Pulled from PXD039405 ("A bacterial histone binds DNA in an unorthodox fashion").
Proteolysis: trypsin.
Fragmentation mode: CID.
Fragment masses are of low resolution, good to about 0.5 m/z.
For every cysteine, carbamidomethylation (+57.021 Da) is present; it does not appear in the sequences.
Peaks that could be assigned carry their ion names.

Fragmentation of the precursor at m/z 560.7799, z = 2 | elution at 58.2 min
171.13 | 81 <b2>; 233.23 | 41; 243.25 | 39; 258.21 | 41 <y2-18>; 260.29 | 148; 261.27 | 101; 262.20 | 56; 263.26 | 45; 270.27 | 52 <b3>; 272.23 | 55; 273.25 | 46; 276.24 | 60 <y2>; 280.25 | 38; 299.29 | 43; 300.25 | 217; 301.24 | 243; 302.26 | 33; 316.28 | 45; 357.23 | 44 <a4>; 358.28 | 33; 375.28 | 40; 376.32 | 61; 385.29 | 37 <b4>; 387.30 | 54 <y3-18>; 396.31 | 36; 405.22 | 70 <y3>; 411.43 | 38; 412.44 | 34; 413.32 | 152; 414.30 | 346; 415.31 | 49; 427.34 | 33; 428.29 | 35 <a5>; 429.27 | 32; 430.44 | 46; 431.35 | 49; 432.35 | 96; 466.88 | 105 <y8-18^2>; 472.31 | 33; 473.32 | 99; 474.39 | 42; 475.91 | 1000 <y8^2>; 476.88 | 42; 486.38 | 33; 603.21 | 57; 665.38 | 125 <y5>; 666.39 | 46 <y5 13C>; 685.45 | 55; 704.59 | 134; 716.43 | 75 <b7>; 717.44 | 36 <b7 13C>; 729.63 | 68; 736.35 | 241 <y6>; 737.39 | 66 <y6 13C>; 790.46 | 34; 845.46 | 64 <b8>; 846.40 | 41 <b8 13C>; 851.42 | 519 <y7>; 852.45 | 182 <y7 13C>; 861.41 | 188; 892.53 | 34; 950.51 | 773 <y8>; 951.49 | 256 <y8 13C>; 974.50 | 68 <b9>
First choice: AVVDAM(ox)IEEK
ID confidence: 0.99
Other possibilities: none found
PTMs: oxidation on M6
Monoisotopic mass: 1119.5482 Da
Error: -2.6 ppm
Share of listed intensity explained: 57%
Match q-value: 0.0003
Protein match: CBS domain-containing protein (B9G79_03335, A0A1Z3N5A9)
Protein positions: 85-94
Protein's organism: Bdellovibrio bacteriovorus
Neutral mass: 1119.545 Da
Order not shown by the fragments: A1-V2, M6-I7